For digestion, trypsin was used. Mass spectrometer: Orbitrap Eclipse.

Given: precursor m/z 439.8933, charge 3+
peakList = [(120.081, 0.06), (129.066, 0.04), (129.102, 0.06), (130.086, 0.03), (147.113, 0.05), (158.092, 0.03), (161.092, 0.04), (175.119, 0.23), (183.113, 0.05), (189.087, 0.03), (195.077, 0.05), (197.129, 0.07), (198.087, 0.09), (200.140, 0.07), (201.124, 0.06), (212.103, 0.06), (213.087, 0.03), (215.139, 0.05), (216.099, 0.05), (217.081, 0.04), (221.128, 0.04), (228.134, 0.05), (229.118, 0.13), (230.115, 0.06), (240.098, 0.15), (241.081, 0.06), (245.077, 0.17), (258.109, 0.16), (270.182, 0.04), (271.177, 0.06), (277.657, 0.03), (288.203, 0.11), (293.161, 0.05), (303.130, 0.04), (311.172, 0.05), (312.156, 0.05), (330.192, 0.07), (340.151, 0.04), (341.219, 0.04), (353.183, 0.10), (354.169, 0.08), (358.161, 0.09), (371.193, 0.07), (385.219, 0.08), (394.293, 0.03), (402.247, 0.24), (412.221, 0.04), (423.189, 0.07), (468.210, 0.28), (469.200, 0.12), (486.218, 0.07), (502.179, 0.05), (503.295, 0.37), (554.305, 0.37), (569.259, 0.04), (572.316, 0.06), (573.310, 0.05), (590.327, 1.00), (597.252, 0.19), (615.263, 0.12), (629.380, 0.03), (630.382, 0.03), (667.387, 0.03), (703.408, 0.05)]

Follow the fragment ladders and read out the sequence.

Taking the precursor at m/z 439.8933 with its charge of 3+, we get a neutral mass of 1316.658 Da.

The y ladder begins at 19.018 (water plus a proton) and is read from the C-terminus:
y1 175.119: +156.101 = R
y2 288.203: +113.084 = L/I
y3 402.247: +114.044 = N
y4 503.295: +101.048 = T
y5 590.327: +87.032 = S
y6 703.408: +113.081 = L/I
MH+ minus the last y ion: 614.26 = a gap of unknown composition

b series, reading in from the N-terminus, initial value a proton (1.007):
b2 258.109: +257.102 = possibly A + W, or C(+57.02) + P, or E + Q (order not shown)
b3 371.193: +113.084 = L/I
b4 486.218: +115.025 = D
b5 615.263: +129.045 = E

Sequence with mass gaps: <257.102>LDELSTNLR. Leu and Ile weigh the same, so both are written L.

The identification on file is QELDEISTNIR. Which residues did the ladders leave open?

The gap of 257.102 is QE, calculated 257.101.
Its calculated mass is 1316.657 Da, and the precursor gives 1316.658.

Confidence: high, 99%
Peak annotations: y5 (590.33) | y4 (503.30) | b4-18 (468.21) | y3 (402.25) | y1 (175.12) | b5-18 (597.25) | internal DE (245.08) | b2 (258.11) | b2-18 (240.10) | internal LD (229.12) | b5 (615.26) | y2 (288.20) | b3-18 (353.18) | internal ELD (358.16) | internal TN-18 (198.09) | y3-17 (385.22) | b3-17 (354.17) | b3 (371.19) | b4 (486.22) | internal NI-28 (200.14) | a2 (230.12) | b2-17 (241.08) | y5-18 (572.32) | y2-17 (271.18) | internal IS (201.12) | internal IS-18 (183.11) | internal TN (216.10) | y6 (703.41) | internal NI (228.13) | internal STN (303.13) | internal DE-28 (217.08) | internal ST-28 (161.09) | internal ELD-18 (340.15) | y1-17 (158.09) | internal ST (189.09)